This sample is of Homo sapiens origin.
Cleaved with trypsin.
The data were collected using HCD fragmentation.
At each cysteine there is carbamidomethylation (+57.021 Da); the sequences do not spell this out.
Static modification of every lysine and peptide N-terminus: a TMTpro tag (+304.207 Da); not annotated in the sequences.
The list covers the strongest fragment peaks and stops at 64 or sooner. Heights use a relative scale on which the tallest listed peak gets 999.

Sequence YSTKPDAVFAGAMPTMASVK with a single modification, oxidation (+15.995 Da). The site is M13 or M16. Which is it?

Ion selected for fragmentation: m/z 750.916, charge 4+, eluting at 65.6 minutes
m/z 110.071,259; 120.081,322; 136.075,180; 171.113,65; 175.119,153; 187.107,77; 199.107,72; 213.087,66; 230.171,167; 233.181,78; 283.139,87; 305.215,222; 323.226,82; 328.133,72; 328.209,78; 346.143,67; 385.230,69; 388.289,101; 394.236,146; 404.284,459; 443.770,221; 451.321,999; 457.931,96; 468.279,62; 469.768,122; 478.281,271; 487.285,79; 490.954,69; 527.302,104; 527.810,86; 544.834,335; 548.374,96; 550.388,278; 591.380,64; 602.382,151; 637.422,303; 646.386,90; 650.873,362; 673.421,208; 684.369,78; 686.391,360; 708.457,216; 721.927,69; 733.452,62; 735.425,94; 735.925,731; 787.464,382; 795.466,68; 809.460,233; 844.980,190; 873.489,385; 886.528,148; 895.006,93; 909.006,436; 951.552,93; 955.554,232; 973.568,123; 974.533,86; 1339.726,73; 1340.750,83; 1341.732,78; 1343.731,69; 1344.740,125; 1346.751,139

What is seen for y7++ at 527.302 and b13++ at 974.533 fits M16 and does not fit M13. YSTKPDAVFAGAMPTM[Oxidation]ASVK, with M16 as the site.

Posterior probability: 0.98
Matched peaks:
  120.081 Imm-F
  136.075 Imm-Y
  171.113 int. AV
  187.107 int. SV
  199.107 int. PT
  213.087 int. PD
  305.215 tag ion
  328.133 int. PTM[Oxidation]-H2O
  346.143 int. PTM[Oxidation]
  451.321 y1
  468.279 b1
  469.768 y6-H2O++
  527.302 y7++
  544.834 b4++
  550.388 y2
  637.422 y3
  650.873 b6++
  686.391 b7++
  708.457 y4
  735.925 b8++
  809.460 b9++
  844.980 b10++
  873.489 b11++
  909.006 b12++
  974.533 b13++